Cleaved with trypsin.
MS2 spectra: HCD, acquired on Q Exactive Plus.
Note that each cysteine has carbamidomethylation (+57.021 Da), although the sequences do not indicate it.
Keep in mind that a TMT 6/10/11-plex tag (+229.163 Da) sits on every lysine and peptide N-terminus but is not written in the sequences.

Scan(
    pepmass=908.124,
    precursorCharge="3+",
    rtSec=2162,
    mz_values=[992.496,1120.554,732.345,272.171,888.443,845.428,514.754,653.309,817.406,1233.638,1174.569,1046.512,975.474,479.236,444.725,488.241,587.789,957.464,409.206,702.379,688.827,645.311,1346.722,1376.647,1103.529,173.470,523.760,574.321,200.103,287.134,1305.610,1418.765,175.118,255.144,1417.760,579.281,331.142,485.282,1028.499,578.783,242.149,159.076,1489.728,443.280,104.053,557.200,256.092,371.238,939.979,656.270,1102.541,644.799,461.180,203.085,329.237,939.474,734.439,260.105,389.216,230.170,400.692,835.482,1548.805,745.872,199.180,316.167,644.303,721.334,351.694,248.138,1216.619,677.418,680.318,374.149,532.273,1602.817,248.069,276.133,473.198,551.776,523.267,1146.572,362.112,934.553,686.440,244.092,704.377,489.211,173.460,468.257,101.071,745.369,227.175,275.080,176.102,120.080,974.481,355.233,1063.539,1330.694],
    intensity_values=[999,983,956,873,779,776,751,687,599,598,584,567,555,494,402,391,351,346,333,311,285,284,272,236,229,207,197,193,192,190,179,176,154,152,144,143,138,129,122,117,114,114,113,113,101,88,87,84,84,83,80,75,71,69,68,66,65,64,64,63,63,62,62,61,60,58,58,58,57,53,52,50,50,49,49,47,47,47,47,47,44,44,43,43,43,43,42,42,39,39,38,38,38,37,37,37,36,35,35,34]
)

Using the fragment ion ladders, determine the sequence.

The precursor is at m/z 908.124, its charge is 3+, and its neutral mass is 2721.350 Da.

For the y series, read from the C-terminus and start from water plus a proton (19.018):
y1 175.118: +156.100 = R
y2 272.171: +97.053 = P
y3 371.238: +99.067 = V
y4 485.282: +114.044 = N
y5 645.311: +160.029 = C(+57.02)
y6 732.345: +87.034 = S
y7 845.428: +113.083 = L/I
y8 992.496: +147.068 = F
y9 1120.554: +128.058 = Q
y10 1233.638: +113.084 = L/I
y11 1346.722: +113.084 = L/I
y12 1417.760: +71.038 = A
y13 1548.805: +131.045 = M
The gap from the last y ion to the whole peptide (MH+) is 1173.55, which corresponds to a gap that this step does not resolve

b ions, from the N-terminus, starting at a proton (1.007):
b1 329.237: +328.230 = V with the terminal +229.16
b2 443.280: +114.043 = N
b3 574.321: +131.041 = M
b4 702.379: +128.058 = Q
b5 817.406: +115.027 = D
b6 888.443: +71.037 = A
b7 975.474: +87.031 = S
b8 1046.512: +71.038 = A
b9 1174.569: +128.057 = Q
b10 1305.610: +131.041 = M
b11 1376.647: +71.037 = A
b12 1489.728: +113.081 = L/I
b13 1602.817: +113.089 = L/I

The spectrum matches VNMQDASAQMALLQFISCNVPR, whose calculated mass is 2721.360 Da. The mass differences alone cannot distinguish L from I.

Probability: 0.99
Fragment matches:
175.118 → y1
272.171 → y2
371.238 → y3
485.282 → y4
645.311 → y5
732.345 → y6
845.428 → y7
992.496 → y8
1120.554 → y9
1233.638 → y10
1346.722 → y11
1417.760 → y12
1548.805 → y13
329.237 → b1
443.280 → b2
574.321 → b3
702.379 → b4
817.406 → b5
888.443 → b6
975.474 → b7
1046.512 → b8
1174.569 → b9
1305.610 → b10
1376.647 → b11
1489.728 → b12
1602.817 → b13
255.144 → y2-NH3
468.257 → y4-NH3
974.481 → y8-H2O
488.241 → y8-NH3^2+
1102.541 → y9-H2O
1103.529 → y9-NH3
551.776 → y9-H2O^2+
1216.619 → y10-NH3
957.464 → b7-H2O
1028.499 → b8-H2O
1146.572 → a9
159.076 → int AS
199.180 → int LL-CO
200.103 → int AQ
203.085 → int MA
227.175 → int LL
242.149 → int LQ
244.092 → int QD
248.069 → int SC
248.138 → int QF-CO
260.105 → int MQ
275.080 → int CN
276.133 → int QF
287.134 → int SAQ
316.167 → int MAL
331.142 → int AQM
355.233 → int LLQ
362.112 → int SCN
374.149 → int NMQ
389.216 → int LQF
461.180 → int SCNV
101.071 → Q immonium
104.053 → M immonium
120.080 → F immonium
230.170 → whole tag
1418.765 → y12 M+1